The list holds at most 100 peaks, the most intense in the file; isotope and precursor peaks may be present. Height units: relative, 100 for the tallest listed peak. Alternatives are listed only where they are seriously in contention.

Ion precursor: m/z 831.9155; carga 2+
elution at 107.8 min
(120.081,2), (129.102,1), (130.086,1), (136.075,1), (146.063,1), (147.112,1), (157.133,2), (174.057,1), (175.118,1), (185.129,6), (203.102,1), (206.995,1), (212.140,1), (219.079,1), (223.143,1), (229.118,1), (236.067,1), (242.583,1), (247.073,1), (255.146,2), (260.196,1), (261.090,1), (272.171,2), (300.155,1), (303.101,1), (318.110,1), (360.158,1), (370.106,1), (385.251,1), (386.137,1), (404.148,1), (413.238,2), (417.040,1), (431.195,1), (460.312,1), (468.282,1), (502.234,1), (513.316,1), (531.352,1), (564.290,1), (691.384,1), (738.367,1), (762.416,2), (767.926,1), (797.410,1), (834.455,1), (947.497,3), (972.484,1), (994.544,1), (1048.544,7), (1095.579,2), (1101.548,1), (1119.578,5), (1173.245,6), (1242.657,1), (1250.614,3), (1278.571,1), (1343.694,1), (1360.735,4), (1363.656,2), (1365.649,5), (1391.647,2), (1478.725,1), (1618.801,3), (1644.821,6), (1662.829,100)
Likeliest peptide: (ac)-METFTNDRLQLPR
Reliability: very likely, 90%
Theoretical neutral mass: 1661.8195 Da
Precursor mass error: -1.9 ppm
Share of listed intensity explained: 63%
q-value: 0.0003
Measured neutral mass: 1661.816 Da
Fragment matches: 1662.829 precursor, 1360.735 y11, 120.081 immonium F, 1095.579 y9-NH3, 1391.647 b11, 255.146 y2-NH3, 1363.656 a11, 272.171 y2, 303.101 b2, 175.118 y1, 386.137 b3-H2O, 174.057 b1, 1278.571 b10, 994.544 y8-NH3, 513.316 y4, 1343.694 y11-NH3, 1242.657 y10-NH3, 385.251 y3, 146.063 a1, 404.148 b3
Probably co-isolated: LALDMATNAAC(cam)ASLLK [z=2] - 147.112 y1, 185.129 b2, 260.196 y2, 413.238 b4, 460.312 y4, 531.352 y5, 762.416 y7, 947.497 y9, 972.484 b10, 1048.544 y10, 1119.578 y11, 1250.614 y12, 1365.649 y13, 1478.725 y14

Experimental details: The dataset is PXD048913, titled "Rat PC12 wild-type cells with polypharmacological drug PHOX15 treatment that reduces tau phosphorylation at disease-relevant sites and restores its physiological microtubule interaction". Sampled organism(s): Rattus norvegicus. Digestion: trypsin. Analysis was carried out on Q Exactive.